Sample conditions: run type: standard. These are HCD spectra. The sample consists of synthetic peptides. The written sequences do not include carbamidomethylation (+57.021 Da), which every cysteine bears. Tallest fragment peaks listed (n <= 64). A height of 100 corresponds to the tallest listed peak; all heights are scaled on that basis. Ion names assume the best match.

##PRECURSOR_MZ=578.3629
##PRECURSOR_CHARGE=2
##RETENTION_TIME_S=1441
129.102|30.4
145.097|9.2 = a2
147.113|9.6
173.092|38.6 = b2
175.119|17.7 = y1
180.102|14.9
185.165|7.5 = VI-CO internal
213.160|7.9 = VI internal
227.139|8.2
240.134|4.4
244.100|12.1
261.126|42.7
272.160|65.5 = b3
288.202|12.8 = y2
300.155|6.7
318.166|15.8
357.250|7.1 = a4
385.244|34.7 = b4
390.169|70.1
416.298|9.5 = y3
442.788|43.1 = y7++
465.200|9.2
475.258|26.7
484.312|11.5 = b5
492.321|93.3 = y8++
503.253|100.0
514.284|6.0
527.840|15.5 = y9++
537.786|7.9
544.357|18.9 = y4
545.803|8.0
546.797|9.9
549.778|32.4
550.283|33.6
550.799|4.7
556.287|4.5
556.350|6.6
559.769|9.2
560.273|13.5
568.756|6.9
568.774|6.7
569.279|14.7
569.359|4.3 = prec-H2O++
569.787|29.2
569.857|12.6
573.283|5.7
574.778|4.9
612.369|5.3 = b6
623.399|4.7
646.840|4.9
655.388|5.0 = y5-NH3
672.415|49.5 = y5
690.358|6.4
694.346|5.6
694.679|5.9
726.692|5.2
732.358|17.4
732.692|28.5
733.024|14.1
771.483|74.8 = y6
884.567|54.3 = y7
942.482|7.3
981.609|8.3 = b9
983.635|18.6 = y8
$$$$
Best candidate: TAVIVQQKLR (firm)
Modifications: none
Chemical formula: C51H94N16O14
Calculated monoisotopic mass: 1154.7135 Da
Precursor error: -2.0 ppm
Explained intensity: 48%
Neutral mass: 1154.711 Da
Order not shown by the fragments: none